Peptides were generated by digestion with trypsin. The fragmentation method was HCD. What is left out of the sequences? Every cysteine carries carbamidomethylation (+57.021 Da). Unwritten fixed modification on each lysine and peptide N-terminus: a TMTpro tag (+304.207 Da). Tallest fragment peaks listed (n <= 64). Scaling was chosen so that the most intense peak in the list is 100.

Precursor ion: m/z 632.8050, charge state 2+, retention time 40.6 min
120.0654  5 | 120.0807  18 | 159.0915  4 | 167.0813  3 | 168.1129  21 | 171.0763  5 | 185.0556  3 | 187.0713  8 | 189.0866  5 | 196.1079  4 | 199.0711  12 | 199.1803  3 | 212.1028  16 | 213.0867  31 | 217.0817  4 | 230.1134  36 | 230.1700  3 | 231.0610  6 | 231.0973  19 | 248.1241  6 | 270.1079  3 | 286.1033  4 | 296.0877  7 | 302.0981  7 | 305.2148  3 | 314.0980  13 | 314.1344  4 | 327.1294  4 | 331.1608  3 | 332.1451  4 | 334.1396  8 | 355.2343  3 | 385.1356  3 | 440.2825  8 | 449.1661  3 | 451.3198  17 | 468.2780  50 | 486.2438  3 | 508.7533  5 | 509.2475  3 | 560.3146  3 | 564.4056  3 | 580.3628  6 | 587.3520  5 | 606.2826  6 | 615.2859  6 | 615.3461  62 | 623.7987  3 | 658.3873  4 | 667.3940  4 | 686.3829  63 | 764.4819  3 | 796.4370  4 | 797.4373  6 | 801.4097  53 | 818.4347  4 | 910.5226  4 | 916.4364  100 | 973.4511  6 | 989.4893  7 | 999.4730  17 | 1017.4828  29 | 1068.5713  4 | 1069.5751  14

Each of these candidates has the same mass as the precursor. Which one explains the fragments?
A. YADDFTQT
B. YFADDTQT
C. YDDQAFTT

YFADDTQT, candidate B. Per candidate, the matched b and y ions number 5 for A, 8 for B and 2 for C.

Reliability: very high
Annotated peaks:
ion	m/z
y1	120.0654
Imm-F	120.0807
int(AD)	187.0713
int(DT-CO)	189.0866
int(DT-H2O)	199.0711
int(DT)	217.0817
y2-H2O	230.1134
int(DD)	231.0610
y2-NH3	231.0973
y2	248.1241
int(ADD)	302.0981
tag ion	305.2148
y3-H2O	331.1608
y3-NH3	332.1451
int(FAD)	334.1396
a1	440.2825
int(FADD)	449.1661
b1	468.2780
a2	587.3520
b2	615.3461
parent-H2O(2+)	623.7987
a3	658.3873
b3	686.3829
b4	801.4097
b5	916.4364
a6	989.4893
b6-H2O	999.4730
b6	1017.4828